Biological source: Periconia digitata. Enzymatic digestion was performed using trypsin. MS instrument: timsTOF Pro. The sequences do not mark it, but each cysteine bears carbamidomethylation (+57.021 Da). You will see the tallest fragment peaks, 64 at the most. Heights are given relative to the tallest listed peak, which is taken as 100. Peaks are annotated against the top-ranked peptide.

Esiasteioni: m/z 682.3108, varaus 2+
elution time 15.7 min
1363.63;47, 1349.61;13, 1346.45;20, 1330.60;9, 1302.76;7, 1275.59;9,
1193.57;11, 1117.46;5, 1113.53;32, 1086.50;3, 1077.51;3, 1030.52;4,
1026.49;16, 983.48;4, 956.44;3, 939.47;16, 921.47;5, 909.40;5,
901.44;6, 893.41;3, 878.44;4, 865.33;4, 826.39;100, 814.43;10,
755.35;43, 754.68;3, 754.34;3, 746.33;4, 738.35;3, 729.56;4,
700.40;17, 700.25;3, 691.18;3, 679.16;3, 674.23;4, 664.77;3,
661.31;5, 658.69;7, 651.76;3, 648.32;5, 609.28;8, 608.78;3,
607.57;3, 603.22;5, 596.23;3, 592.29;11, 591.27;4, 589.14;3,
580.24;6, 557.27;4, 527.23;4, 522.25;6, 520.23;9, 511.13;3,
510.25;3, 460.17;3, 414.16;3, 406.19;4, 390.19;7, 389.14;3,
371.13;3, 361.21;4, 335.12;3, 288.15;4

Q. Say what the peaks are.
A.
390.19 y4
592.29 y6 +TT
755.35 y7 +Y
826.39 y8 +A
939.47 y9 +I
1026.49 y10 +S
1113.53 y11 +S
557.27 y11^2
609.28 b6
921.47 y9-H2O
520.23 b5-H2O
591.27 b6-H2O
754.34 b7-H2O
956.44 b9-H2O
1363.63 prec

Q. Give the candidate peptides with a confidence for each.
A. SYSSIAYTTGEGK
P(correct): 99%

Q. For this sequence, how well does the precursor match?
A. Theory gives m/z 682.3224; the error is then -17.1 ppm.